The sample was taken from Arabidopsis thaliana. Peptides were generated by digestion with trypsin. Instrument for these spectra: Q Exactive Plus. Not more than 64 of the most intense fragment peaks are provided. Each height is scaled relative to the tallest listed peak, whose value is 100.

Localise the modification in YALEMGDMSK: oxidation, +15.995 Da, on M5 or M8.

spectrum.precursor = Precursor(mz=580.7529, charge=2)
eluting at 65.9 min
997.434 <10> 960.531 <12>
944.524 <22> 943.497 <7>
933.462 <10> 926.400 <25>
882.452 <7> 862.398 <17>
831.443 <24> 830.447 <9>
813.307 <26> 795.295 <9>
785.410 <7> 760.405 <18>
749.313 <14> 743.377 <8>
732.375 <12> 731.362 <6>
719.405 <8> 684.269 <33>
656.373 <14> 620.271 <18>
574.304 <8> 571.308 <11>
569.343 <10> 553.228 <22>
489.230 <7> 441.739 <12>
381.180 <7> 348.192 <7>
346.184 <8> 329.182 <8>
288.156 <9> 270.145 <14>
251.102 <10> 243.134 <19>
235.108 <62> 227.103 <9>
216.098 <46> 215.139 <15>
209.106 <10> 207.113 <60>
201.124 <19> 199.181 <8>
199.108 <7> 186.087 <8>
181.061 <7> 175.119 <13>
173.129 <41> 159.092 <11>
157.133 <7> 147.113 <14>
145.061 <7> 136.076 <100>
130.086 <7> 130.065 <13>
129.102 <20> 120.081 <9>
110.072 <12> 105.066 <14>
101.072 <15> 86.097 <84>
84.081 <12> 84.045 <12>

The assignment to M8 agrees with y3 at 381.180 and y5 at 553.228, while the assignment to M5 does not. It is on M8, making the peptide YALEMGDM[Oxidation]SK.

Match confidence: confident
Peak annotations: 136.08 Imm-Y, 86.10 Imm-L/I, 235.11 b2, 207.11 a2, 684.27 y6, 813.31 y7, 926.40 y8, 553.23 y5, 129.10 y1-H2O, 243.13 internal LE, 620.27 y6-CH4SO, 862.40 y8-CH4SO, 215.14 internal LE-CO, 147.11 y1, 749.31 y7-CH4SO, 84.08 Imm-K-NH3, 84.05 Imm-E-H2O, 997.43 y9, 795.30 y7-H2O, 130.09 y1-NH3, 348.19 b3, 381.18 y3, 489.23 y5-CH4SO